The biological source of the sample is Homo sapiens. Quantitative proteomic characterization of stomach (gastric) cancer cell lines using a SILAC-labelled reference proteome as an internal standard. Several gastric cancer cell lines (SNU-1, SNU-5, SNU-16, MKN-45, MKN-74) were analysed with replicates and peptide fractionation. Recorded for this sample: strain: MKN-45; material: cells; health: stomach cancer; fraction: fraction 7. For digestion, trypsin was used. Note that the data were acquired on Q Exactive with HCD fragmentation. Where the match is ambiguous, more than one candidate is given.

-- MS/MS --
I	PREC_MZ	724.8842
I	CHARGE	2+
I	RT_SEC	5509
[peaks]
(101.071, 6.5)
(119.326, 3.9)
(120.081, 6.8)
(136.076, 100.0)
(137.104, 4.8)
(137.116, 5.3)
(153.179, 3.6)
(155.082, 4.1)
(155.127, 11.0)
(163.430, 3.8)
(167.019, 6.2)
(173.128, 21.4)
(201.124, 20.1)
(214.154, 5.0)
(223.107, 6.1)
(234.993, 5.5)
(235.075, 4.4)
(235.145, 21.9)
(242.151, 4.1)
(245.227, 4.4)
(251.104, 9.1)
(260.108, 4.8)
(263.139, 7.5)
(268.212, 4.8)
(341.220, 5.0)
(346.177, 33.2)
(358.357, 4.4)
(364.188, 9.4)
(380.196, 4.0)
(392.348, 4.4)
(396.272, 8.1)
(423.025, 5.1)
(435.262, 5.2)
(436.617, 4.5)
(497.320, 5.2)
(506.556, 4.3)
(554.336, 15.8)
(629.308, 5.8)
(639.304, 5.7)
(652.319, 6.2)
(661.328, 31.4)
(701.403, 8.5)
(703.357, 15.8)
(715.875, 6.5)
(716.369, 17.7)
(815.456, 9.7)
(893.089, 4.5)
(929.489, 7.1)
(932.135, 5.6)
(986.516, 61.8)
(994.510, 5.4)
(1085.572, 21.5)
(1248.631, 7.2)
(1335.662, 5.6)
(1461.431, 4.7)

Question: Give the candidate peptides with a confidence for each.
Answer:
#1 LSYVGNNFGTGALK(+8.01)	0.99

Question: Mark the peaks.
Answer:
120.081 → Imm-F
136.076 → Imm-Y
137.116 → y1-H2O
155.127 → y1
173.128 → a2
201.124 → b2
223.107 → int. SY-CO
235.145 → int. YV-CO
242.151 → int. GAL
251.104 → int. SY
263.139 → int. YV
268.212 → y2
346.177 → b3-H2O
364.188 → b3
396.272 → y4
497.320 → y5
554.336 → y6
701.403 → y7
715.875 → precursor-H2O^2
716.369 → precursor-NH3^2
815.456 → y8
929.489 → y9
986.516 → y10
1085.572 → y11
1248.631 → y12
1335.662 → y13

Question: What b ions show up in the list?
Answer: b2 and b3.

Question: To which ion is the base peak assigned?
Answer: Ion Imm-Y is the peak at m/z 136.076: the immonium ion of tyrosine.